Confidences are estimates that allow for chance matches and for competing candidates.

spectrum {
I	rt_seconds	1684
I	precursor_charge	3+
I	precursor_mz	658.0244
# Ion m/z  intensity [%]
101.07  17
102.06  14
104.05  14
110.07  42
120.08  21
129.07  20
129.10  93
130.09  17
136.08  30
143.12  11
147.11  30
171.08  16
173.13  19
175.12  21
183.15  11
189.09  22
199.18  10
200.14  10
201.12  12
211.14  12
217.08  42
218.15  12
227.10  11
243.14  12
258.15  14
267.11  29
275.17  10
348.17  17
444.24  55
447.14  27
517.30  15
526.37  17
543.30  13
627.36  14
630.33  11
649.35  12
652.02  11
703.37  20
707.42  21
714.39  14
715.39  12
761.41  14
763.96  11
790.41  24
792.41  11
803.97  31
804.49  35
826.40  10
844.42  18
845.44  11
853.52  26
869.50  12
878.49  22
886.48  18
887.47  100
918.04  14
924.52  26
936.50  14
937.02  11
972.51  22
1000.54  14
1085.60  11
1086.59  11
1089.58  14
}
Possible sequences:
1) TDDDIGKVKIPSWLEQK (prob. 0.99)
Formula: C88H142N22O29
Precursor mass error: +10.2 ppm
Bonds covered: 10 of 16
Protein match: Small GTP-binding protein (DEACI_0837, A0A8S0Y209)
Precursor neutral mass: 1971.051 Da
Peak annotations: y1 +K (147.11), y2 +Q (275.17), y4 +LE (517.30), y5 +W (703.37), y6 +S (790.41), y7 +P (887.47), y7^2 (444.24), y8 +I (1000.54), y15^2 (878.49), b2 +TD (217.08), b4 +DD (447.14), b8 (844.42), b9 +K (972.51), b10 +I (1085.60), b10^2 (543.30), y1-H2O (129.10), y1-NH3 (130.09), y2-NH3 (258.15), b8-H2O (826.40), a2 (189.09), precursor-H2O^3 (652.02), immonium Q (101.07), immonium E (102.06)

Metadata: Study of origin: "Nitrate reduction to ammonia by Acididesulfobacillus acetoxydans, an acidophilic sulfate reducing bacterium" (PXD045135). The sample under study is from Acididesulfobacillus acetoxydans. Recorded for this sample: strain: DSM 29876; material: cells; medium: anoxic basal medium with glycerol and yeast extract; time: mid-exponential phase; treatment: nitrate as electron acceptor (20 mM nitrate). The enzyme used for digestion was trypsin. Run on Orbitrap Exploris 480, fragmented with HCD.